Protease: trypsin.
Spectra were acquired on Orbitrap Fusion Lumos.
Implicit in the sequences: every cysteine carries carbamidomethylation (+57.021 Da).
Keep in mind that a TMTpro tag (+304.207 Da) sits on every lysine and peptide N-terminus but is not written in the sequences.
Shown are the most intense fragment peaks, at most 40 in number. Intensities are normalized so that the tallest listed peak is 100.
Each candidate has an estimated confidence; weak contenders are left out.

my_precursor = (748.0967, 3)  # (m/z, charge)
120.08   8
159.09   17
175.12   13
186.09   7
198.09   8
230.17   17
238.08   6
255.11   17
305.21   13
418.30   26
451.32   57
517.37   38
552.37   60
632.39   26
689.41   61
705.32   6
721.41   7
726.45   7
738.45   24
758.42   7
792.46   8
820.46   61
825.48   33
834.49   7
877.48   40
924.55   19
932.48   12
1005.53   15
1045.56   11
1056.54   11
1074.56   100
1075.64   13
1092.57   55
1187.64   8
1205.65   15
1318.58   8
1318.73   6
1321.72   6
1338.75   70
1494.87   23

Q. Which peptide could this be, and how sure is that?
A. LVN[Deamidated]GMGQSLIVSWTK
Confidence: 99%
Alternatives: none found

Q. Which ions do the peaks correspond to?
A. 159.09 [Imm-W], 186.09 [int(GQ)], 305.21 [cleaved tag], 418.30 [b1], 451.32 [y1], 517.37 [b2], 552.37 [y2], 632.39 [b3], 689.41 [b4], 738.45 [y3], 792.46 [a5], 820.46 [b5], 825.48 [y4], 877.48 [b6], 924.55 [y5], 1005.53 [b7], 1074.56 [b8-H2O], 1092.57 [b8], 1187.64 [b9-H2O], 1205.65 [b9], 1318.73 [b10]

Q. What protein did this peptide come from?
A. Exportin-T (Xpot, Q9CRT8), residues 295 to 309.

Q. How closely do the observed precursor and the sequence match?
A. Since the calculated m/z is 748.0969, the error works out to -0.2 ppm.